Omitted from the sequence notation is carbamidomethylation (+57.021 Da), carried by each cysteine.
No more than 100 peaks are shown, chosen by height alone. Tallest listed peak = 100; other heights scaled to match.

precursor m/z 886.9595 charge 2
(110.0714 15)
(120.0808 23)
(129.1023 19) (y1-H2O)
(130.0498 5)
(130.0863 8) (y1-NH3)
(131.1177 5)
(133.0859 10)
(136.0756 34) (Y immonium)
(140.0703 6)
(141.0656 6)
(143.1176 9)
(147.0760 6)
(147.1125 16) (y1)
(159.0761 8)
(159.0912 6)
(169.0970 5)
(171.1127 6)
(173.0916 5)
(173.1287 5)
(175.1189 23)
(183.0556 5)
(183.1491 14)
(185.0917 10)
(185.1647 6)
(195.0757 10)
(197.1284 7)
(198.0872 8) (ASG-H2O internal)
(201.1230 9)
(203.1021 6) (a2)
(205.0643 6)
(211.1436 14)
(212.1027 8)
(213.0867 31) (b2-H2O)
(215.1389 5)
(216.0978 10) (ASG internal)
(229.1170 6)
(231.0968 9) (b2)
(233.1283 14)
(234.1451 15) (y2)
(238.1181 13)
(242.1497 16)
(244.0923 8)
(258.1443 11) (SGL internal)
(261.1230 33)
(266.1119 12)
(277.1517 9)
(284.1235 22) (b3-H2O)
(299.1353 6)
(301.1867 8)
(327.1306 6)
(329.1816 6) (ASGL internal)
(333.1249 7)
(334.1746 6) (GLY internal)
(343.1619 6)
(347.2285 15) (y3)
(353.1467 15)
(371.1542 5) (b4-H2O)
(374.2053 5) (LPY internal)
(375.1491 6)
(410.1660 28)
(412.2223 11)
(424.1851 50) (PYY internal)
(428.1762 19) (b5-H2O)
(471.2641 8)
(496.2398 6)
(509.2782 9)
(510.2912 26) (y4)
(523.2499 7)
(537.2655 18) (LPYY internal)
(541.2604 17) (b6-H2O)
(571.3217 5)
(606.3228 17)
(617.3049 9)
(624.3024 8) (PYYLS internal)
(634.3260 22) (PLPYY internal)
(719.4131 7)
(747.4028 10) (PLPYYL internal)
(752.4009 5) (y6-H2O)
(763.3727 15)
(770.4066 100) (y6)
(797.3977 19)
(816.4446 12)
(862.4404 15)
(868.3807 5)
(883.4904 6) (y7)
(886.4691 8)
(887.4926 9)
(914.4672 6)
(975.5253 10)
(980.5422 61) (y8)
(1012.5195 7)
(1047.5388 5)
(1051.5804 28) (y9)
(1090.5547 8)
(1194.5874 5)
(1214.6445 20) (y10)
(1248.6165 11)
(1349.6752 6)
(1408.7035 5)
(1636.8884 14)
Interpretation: ETASGLYAPLPYYLSK, probability 99%
Modified residues: none
Elemental formula: C84H125N17O25
Mass error: +0.7 ppm
Matched intensity: 48%
Measured neutral mass: 1771.904 Da
Order taken from the database: E1-T2, A3-L6, P11-Y12

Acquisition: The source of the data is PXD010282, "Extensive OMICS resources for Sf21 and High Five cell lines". The study's record names Spodoptera frugiperda and Trichoplusia ni. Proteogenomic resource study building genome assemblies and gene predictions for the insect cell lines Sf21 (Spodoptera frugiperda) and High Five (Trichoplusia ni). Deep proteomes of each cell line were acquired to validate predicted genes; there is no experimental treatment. Conditions of this sample: strain: Sf21; material: cells; extract: tryptic peptides, high pH reversed-phase prefractionated; method: MaxQuant Andromeda peak list, HCD FTMS. The proteins were cleaved with trypsin. Fragment peaks have been charge-reduced to 1+ wherever their charge could be determined.